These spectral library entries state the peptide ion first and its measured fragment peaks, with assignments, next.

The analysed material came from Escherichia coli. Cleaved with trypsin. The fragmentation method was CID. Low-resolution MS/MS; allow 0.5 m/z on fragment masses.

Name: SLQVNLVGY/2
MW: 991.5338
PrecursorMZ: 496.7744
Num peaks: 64
182.1 4 y1+
185.0 10
193.0 4
207.1 11
235.0 17
239.1 16 y2+
303.0 100
311.0 6 b3-H2O+
319.1 6
329.0 5 b3+
337.0 5
338.2 6 y3+
345.0 6
356.6 9
382.1 4
383.1 4
384.9 8
406.2 6
413.1 4
418.9 5
420.7 5
428.1 11 b4+
431.2 4
436.8 8
439.0 6
451.1 27 y4+
452.1 5 y4+ isotope
453.1 4
455.0 5
460.1 9
460.9 30
462.0 8
466.2 10
468.2 9
469.2 7
473.2 4
475.1 11
476.4 19
478.2 10
479.0 78
479.9 16
481.4 4
482.1 71
482.9 4
484.4 6
485.3 13
487.6 28 precursor-H2O++
488.2 27
488.8 6
490.5 4
542.2 16 b5+
543.1 4 b5+ isotope
565.2 14 y5+
566.1 4 y5+ isotope
579.2 9
636.1 4
655.3 11 b6+
656.5 4
664.3 4 y6+
754.3 25 b7+
755.3 8 b7+ isotope
807.3 15
808.3 6
811.3 6 b8+
Conf.: confident, 99%

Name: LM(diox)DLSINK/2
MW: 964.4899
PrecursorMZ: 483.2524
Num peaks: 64
169.1 4
244.1 4
249.1 5 a2+
259.0 4 b2-H2O+
261.1 7 y2+
277.1 16 b2+
329.0 4
331.0 10
344.0 4
354.8 4
363.8 5
372.0 8
374.1 6
389.1 4
392.0 6 b3+
403.2 6
407.1 20
408.1 8
409.1 4
421.1 4
429.2 8
438.0 4
439.1 4
445.5 4
446.4 6
447.3 4
451.3 16
453.1 4
456.3 5
457.1 4
460.4 3
461.5 48
463.0 3
465.0 26
465.9 11
468.8 7
471.0 6
473.9 100 precursor-H2O++
474.7 34
477.0 21
539.1 4
544.1 12
545.2 5
558.1 14
559.1 8
560.0 4
574.3 7
593.2 12
594.1 6
616.4 6
621.2 6
623.2 5
643.2 5
645.2 7
668.2 7
688.3 4
689.2 39 y6+
690.3 13 y6+ isotope
706.3 6
722.2 6
744.2 4
765.3 14
766.3 6
852.3 8 y7+
Conf.: fairly confident, 90%